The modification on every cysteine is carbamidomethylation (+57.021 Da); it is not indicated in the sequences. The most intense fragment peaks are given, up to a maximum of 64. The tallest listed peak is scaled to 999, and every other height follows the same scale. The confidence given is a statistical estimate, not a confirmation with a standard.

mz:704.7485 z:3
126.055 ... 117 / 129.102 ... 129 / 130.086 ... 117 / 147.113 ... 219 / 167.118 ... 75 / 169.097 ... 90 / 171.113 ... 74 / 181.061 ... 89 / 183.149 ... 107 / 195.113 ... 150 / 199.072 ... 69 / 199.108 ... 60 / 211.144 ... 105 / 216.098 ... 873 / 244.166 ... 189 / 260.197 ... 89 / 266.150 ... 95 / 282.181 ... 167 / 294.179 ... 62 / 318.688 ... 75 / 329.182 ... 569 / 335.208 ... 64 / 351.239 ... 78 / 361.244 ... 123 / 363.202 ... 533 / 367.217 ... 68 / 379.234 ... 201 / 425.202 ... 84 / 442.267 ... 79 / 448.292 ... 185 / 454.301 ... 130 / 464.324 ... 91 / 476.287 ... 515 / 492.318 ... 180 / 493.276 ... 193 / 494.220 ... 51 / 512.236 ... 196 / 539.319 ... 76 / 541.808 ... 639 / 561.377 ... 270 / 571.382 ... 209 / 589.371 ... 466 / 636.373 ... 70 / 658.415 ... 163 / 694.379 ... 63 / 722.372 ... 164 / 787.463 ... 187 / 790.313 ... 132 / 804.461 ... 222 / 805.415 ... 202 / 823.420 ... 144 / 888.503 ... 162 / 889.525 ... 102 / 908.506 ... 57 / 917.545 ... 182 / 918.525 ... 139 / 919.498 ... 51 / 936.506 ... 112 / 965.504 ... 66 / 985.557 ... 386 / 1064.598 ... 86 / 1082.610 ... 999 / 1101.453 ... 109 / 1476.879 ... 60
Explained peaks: 147.113 y1, 260.197 y2, 361.244 y3, 571.382 y5, 658.415 y6, 787.463 y7, 888.503 y8, 985.557 y9, 1082.610 y10, 541.808 y10++, 1476.879 y14, 216.098 b2, 329.182 b3, 442.267 b4, 539.319 b5, 636.373 b6, 804.461 b8, 917.545 b9, 129.102 y1-H2O, 130.086 y1-NH3, 1064.598 y10-H2O, 199.072 b2-NH3, 167.118 internal PP-CO, 169.097 internal PA, 171.113 internal PT-CO, 183.149 internal LP-CO, 195.113 internal PP, 199.108 internal PT, 211.144 internal LP, 266.150 internal PPA, 282.181 internal PAL, 363.202 internal PPPA, 379.234 internal PPAL, 425.202 internal PPTE, 476.287 internal PPPAL, 492.318 internal PPALL, 512.236 internal PPTES, 589.371 internal PPPALL
Suggested sequence: SQLLPPPALLPPTESPITIK
Confidence: 0.99
Modifications: none
Elemental formula: C99H166N22O28
Theoretical neutral mass: 2111.2242 Da
Precursor mass error: -0.2 ppm
Explained intensity: 75%
Bonds covered: 16 of 19
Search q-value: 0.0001
Neutral mass: 2111.224 Da
Residues whose order the peaks leave open: S1-Q2, P7-A8, P16-I17

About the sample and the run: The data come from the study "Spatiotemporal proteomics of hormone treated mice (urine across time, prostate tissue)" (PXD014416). Sample: Mus musculus. Recorded for this sample: material: prostate; treatment: untreated; time: 8 weeks. Proteolysis was carried out with trypsin. Spectra were acquired by HCD fragmentation; the instrument was Q Exactive.